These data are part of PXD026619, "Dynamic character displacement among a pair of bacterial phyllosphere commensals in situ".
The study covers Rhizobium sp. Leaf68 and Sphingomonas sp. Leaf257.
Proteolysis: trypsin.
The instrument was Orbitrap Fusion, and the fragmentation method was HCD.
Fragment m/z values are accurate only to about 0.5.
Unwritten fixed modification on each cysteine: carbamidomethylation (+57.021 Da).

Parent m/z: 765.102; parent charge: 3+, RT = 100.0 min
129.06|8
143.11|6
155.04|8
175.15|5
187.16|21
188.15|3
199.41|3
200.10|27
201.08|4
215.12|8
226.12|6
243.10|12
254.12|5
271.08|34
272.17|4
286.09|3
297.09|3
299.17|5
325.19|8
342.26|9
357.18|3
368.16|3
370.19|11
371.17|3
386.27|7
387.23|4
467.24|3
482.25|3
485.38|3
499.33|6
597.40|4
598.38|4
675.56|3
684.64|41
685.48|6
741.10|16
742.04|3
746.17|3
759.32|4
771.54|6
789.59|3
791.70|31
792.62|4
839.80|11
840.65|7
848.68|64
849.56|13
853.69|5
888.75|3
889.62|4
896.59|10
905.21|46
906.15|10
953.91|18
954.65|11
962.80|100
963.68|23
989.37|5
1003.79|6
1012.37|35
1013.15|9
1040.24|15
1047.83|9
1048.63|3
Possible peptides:
1. GAAAVDLNTIPTVALDRVEVLR (almost certain)
Molecular formula: C100H173N29O32
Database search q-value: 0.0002
From protein: TonB-dependent receptor (N4G62_01805, A0ABU5LLF3)
Residues: 145-166
Precursor neutral mass: 2292.284 Da
Order not fixed by the main ion series: G1-A2, P11-D16, R17-V18, E19-L21
Peak assignments: 129.06 (b2), 175.15 (y1), 200.10 (b3), 243.10 (a4 or b6++), 271.08 (b4), 342.26 (a5), 370.19 (b5), 371.17 (b5 13C), 386.27 (y6++), 467.24 (b6-H2O), 485.38 (b6), 499.33 (y4-NH3), 597.40 (y5-H2O), 684.64 (y12++), 741.10 (y13++), 771.54 (y6), 791.70 (y14++), 839.80 (b17++ or y15-H2O++), 848.68 (y15++), 889.62 (b18++), 905.21 (y16++), 962.80 (y17++), 1012.37 (y18++), 1047.83 (y19++)